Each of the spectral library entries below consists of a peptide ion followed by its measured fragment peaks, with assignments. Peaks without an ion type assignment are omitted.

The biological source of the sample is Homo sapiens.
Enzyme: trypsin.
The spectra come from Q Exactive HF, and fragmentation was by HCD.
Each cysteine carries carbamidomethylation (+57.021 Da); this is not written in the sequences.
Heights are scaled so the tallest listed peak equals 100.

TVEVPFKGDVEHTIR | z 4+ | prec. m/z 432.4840
102.055 12 E immonium
110.071 19 H immonium
120.081 45 F immonium
173.128 100 a2
175.119 19 y1
183.113 22 b2-H2O
201.123 71 b2
211.107 4 VE-H2O internal
217.134 25 PF-CO internal
229.118 25 VE internal
245.129 9 PF internal
263.657 7 y4++
276.170 5 FK internal
373.221 4 PFK internal
389.250 12 y3
463.736 7 y8++
526.307 13 y4
527.785 32 y9++
545.268 6 PFKGD internal
601.300 10 b11++
649.846 31 y11++
655.350 7 y5
754.413 5 y6
926.467 25 y8
1054.561 11 y9
Match confidence: 99%

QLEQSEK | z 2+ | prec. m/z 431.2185
101.071 17 a1
102.055 50 E immonium
129.102 100 y1-H2O
130.086 55 y1-NH3
147.113 89 y1
214.155 11 a2
224.139 10 b2-H2O
225.123 17 b2-NH3
258.145 19 y2-H2O
363.187 28 y3
422.213 64 parent-H2O++
474.217 19 y4-NH3
491.242 16 y4
602.278 18 y5-H2O
620.289 36 y5
Match confidence: 99%

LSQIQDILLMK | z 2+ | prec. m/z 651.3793
101.071 91 Q immonium
129.103 96 y1-H2O
130.086 70 y1-NH3
147.113 100 y1
173.129 60 a2
201.123 78 b2
278.154 21 y2
329.183 23 b3
732.431 31 y6
843.462 20 y7-NH3
860.481 19 y7
973.570 25 y8
Match confidence: 99%